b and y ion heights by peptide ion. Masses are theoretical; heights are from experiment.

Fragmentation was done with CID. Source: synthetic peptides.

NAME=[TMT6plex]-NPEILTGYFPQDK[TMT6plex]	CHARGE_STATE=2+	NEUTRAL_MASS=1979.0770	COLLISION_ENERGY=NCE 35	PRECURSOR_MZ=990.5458
peak_mz int Ion
344.21 26 b1
376.28 52 y1
441.27 3 b2
491.30 7 y2
542.29 6 y7^2
570.31 39 b3
619.36 4 y3
683.39 41 b4
716.41 100 y4
796.48 45 b5
818.94 6 y12^2
863.48 45 y5
897.52 30 b6
954.55 18 b7
1026.55 13 y6
1083.57 47 y7
1117.61 44 b8
1184.61 49 y8
1264.68 58 b9
1297.70 41 y9
1361.73 2 b10
1410.78 17 y10
1489.79 4 b11
1539.83 3 y11
1604.82 48 b12
1636.88 49 y12
END

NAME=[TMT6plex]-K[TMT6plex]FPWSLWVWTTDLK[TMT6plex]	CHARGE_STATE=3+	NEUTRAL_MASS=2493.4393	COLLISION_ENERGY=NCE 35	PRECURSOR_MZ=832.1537
peak_mz int Ion
367.75 1 b2^2
376.28 19 y1
489.36 24 y2
496.78 1 y6^2
509.32 4 b4^2
546.32 2 y7^2
552.83 12 b5^2
587.43 5 b1
604.39 11 y3
609.38 48 b6^2
639.36 1 y8^2
695.90 1 y9^2
702.42 69 b7^2
705.43 20 y4
734.50 4 b2
739.42 3 y10^2
751.95 100 b8^2
806.48 30 y5
844.99 9 b9^2
895.51 19 b10^2
946.04 3 b11^2
954.52 7 y13^2
992.56 43 y6
1003.55 27 b12^2
1017.63 2 b4
1060.09 8 b13^2
1091.63 15 y7
1104.66 3 b5
1217.74 5 b6
1277.71 4 y8
1403.82 2 b7
1502.89 3 b8
END

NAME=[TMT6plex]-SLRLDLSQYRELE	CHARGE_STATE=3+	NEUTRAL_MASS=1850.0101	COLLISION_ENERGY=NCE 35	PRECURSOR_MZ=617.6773
peak_mz int Ion
293.70 10 b3^2
317.20 2 b1
350.24 2 b4^2
407.75 100 b5^2
430.29 4 b2
464.29 5 b6^2
507.81 3 b7^2
546.29 3 y4
571.84 10 b8^2
576.78 1 y9^2
586.39 2 b3
653.37 9 b9^2
709.35 10 y5
711.37 1 y11^2
731.42 1 b10^2
795.94 1 b11^2
814.50 1 b5
837.41 5 y6
924.44 12 y7
1037.53 31 y8
1152.55 1 y9
1265.64 1 y10
END

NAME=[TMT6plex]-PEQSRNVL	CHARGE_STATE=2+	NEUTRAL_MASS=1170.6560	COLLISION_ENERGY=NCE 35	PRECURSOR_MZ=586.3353
peak_mz int Ion
231.17 4 y2
414.23 60 b5^2
423.23 17 y7^2
456.27 62 b2
471.25 100 b6^2
501.31 4 y4
520.79 92 b7^2
671.36 17 b4
716.40 35 y6
827.46 4 b5
845.45 8 y7
941.50 4 b6
END

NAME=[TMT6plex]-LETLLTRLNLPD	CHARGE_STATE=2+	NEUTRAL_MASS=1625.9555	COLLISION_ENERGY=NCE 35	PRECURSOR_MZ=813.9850
peak_mz int Ion
231.10 1 y2
343.25 11 b1
344.18 5 y3
414.73 2 y7^2
458.22 2 y4
471.27 5 y8^2
472.30 10 b2
527.82 2 y9^2
528.83 7 b7^2
571.31 4 y5
573.34 6 b3
578.34 3 y10^2
585.38 11 b8^2
642.40 35 b9^2
686.43 9 b4
698.94 32 b10^2
727.41 6 y6
747.47 100 b11^2
799.51 10 b5
828.46 4 y7
900.56 3 b6
941.54 4 y8
1054.63 4 y9
1056.66 5 b7
1155.67 11 y10
1283.79 4 b9
1284.72 8 y11
1396.87 12 b10
END

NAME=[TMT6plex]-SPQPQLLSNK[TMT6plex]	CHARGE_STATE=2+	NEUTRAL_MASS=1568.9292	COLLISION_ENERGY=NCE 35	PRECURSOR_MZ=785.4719
peak_mz int Ion
317.20 36 b1
376.28 10 y1
414.26 2 b2
490.32 13 y2
514.82 43 y7^2
542.31 48 b3
577.35 47 y3
578.85 8 y8^2
627.37 27 y9^2
690.43 31 y4
767.42 14 b5
803.52 18 y5
880.51 17 b6
931.58 3 y6
993.59 23 b7
1028.63 100 y7
1080.63 7 b8
1156.69 3 y8
1194.67 8 b9
1253.74 77 y9
END

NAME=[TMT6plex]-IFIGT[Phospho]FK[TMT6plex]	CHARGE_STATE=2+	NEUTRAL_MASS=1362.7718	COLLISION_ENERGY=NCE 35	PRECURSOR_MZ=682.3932
peak_mz int Ion
343.25 27 b1
376.28 34 y1
437.74 1 y5^2
490.32 29 b2
511.27 2 y6^2
523.34 100 y2
603.41 26 b3
660.43 24 b4
704.36 5 y3
761.38 8 y4
841.44 3 b5
874.46 10 y5
988.51 6 b6
1021.53 18 y6
END

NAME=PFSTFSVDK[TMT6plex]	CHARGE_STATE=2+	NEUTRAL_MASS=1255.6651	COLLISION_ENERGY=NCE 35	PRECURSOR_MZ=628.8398
peak_mz int Ion
245.13 12 b2
332.16 11 b3
376.28 46 y1
412.74 2 y5^2
433.21 11 b4
463.26 2 y6^2
491.30 86 y2
506.78 5 y7^2
580.28 30 b5
590.37 39 y3
667.31 10 b6
677.40 100 y4
766.38 12 b7
824.47 50 y5
881.40 15 b8
925.52 16 y6
1012.55 37 y7
1159.62 1 y8
END